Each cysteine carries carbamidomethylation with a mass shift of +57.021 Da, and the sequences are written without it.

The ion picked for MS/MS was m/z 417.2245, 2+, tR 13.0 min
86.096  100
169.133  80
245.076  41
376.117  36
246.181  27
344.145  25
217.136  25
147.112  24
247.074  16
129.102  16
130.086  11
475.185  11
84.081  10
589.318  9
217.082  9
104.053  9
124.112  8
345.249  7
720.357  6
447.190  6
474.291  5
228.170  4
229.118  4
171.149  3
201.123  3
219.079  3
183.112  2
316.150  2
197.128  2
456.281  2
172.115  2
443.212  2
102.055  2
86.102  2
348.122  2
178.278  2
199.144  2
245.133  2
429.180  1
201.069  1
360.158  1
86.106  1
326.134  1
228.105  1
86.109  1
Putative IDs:
1. LMDEVVK (confident, 99%)
PTMs: none | Theoretical neutral mass: 832.4364 Da | Precursor error: -2.4 ppm | Share of listed intensity explained: 79% | Cleavages seen: 6 of 6 | Protein match: Phosphoglycerate kinase 1 (PGK1, P00558) | Protein positions: 355-361 | Organism: Homo sapiens | Observed mass: 832.434 Da | Specificity: one end was not made by the enzyme | Order not shown by the fragments: none
Fragment assignments:
imm. K-NH3: 84.081
imm. L/I: 86.096
imm. E: 102.055
imm. M: 104.053
y(1)-H2O: 129.102
y(1)-NH3: 130.086
y(1): 147.112
internal VV-CO: 171.149
internal VV: 199.144
internal EV-CO: 201.123
internal DE-CO: 217.082
a(2): 217.136
internal MD-CO: 219.079
y(2)-H2O: 228.170
internal EV: 229.118
internal DE: 245.076
b(2): 245.133
y(2): 246.181
internal MD: 247.074
internal DEV-H2O: 326.134
internal DEV: 344.145
y(3): 345.249
b(3): 360.158
internal MDE: 376.117
internal DEVV: 443.212
y(4)-H2O: 456.281
y(4): 474.291
internal MDEV: 475.185
y(5): 589.318
y(6): 720.357

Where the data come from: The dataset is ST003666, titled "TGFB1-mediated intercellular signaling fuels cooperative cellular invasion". Origin (species): Homo sapiens. Experimental condition: material: conditioned medium; strain: leader subpopulation. The peptides come from proteins digested with trypsin. Fragmentation by HCD; spectra measured on Thermo Orbitrap Fusion Lumos Tribrid.